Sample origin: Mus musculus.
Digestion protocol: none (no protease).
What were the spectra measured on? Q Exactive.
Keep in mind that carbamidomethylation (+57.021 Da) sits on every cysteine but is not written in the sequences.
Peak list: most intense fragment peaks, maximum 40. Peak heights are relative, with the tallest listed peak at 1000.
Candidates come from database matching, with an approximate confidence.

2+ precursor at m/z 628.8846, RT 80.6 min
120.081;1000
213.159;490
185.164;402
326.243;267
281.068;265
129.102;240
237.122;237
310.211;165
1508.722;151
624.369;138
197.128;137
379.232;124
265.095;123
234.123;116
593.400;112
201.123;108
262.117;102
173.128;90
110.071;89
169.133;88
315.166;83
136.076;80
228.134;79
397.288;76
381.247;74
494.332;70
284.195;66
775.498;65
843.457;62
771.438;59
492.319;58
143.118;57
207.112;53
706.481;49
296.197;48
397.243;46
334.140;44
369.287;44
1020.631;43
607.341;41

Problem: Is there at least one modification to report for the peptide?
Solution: None to report.

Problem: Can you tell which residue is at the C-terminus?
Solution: Alanine [A].

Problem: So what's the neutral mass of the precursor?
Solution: 1255.755 Da; that is (m/z − 1.00728) times 2.

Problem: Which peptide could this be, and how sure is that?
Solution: LVLAPVLSLNFA
Confidence: 99%

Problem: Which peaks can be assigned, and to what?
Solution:
ion	m/z
imm(F)	120.081
b2	213.159
a2	185.164
b3	326.243
y2	237.122
int(PVL)	310.211
int(PVLSLN)	624.369
int(PV)	197.128
int(NF-CO)	234.123
b6	593.400
int(LS)	201.123
int(NF)	262.117
int(LS-CO)	173.128
int(PV-CO)	169.133
int(SLN)	315.166
int(LN)	228.134
int(VLAP)	381.247
b5	494.332
int(VLA)	284.195
b8-H2O	775.498
y8-NH3	843.457
b7	706.481
int(PVLS)	397.243
y3-NH3	334.140

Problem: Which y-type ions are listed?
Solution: y2.

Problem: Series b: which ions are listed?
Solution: b2, b3, b5, b6 and b7.

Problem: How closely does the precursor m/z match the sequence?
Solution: The theoretical m/z is 628.8843, which gives an error of +0.5 ppm.

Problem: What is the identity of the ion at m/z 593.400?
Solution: m/z 593.400 represents b6, namely the first 6 residues (LVLAPV), charge 1+.